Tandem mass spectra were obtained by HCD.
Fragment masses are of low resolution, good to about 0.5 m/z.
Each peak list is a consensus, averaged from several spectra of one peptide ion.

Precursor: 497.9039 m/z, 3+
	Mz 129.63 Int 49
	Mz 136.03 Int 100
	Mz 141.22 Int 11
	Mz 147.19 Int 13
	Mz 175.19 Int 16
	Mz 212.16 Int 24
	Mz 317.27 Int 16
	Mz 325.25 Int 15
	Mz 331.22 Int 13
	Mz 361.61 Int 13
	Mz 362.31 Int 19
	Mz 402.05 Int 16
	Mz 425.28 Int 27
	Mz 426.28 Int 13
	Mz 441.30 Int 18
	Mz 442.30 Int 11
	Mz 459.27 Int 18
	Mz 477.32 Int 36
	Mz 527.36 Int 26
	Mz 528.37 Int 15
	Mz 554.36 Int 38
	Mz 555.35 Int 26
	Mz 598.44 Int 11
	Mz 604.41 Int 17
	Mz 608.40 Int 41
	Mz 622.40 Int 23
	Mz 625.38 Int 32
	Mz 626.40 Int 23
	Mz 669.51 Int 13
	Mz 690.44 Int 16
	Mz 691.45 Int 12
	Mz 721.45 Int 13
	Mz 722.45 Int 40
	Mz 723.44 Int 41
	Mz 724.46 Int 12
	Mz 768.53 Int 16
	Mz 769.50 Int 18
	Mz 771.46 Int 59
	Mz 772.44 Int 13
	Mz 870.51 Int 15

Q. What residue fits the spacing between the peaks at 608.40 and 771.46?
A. The distance between the peaks is 163.06, which fits the residue mass of tyrosine (Y), 163.06.

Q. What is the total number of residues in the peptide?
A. The peptide has 12 residues.

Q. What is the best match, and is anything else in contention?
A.
* KDNTYVYMC[Carbamidomethyl]GLK (99%)

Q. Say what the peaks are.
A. [(136.03, "Y immonium"), (771.46, "y6"), (608.40, "y5"), (477.32, "y4"), (622.40, "b5"), (459.27, "b4"), (441.30, "b4-H2O"), (604.41, "b5-H2O"), (317.27, "y3"), (870.51, "y7"), (721.45, "b6"), (147.19, "y1"), (772.44, "y6+i")]

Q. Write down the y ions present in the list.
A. y1, y3, y4, y5, y6 and y7.

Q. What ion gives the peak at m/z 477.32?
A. For m/z 477.32, the assignment is y4: the last 4 residues (CGLK), charge 1+.

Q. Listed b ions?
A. b4, b5 and b6.

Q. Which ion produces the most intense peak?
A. m/z 136.03 is identified as Y immonium, representing the immonium ion of tyrosine.